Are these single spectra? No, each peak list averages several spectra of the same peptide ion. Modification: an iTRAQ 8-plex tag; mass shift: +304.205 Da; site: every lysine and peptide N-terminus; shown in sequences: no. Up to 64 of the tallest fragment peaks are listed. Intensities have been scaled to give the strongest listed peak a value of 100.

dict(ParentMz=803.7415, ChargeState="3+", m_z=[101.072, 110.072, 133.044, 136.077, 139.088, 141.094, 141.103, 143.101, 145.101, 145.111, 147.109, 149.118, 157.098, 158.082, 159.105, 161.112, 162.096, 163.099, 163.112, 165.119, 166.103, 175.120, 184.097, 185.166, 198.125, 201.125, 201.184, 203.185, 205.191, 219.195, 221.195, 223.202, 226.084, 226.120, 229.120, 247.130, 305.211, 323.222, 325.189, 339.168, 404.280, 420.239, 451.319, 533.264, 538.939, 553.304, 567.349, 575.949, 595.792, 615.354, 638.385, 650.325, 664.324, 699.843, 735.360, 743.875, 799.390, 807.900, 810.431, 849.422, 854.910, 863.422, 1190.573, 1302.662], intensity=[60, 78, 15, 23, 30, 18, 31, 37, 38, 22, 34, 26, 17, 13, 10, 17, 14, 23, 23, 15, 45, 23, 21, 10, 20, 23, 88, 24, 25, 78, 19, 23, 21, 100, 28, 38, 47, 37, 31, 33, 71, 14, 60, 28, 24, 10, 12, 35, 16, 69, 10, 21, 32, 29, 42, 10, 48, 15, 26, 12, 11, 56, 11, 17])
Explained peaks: y2 +DI 247.130; b1 +V 404.280; b2 +Y 567.349; b3 +A 638.385; b5 +GN[+0.9840] 810.431; b8 +EHN 1190.573; b8++ 595.792; b9++ +H 664.324; b10++ +A 699.843; b11++ +A 735.360; b12++ +Q 799.390; b13++ +Q 863.422; y2-H2O 229.120; b13-NH3++ 854.910; int(PQV) 325.189; int(PQVLD) 553.304; immonium Q 101.072; immonium H 110.072; immonium Y 136.077; tag ion 305.211
Top hit: VYAGN[+0.9840]EHNHAAQQPQVLDI - 95%
Modified residues: deamidation on N5; Chemical formula: C98[13C]7H161N30[15N]O34; Monoisotopic mass: 2408.2027 Da; Intensity explained: 35%; Bonds covered: 11 of 18; Taxon: Escherichia coli

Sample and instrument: Source organism: Escherichia coli. Fragmentation by HCD.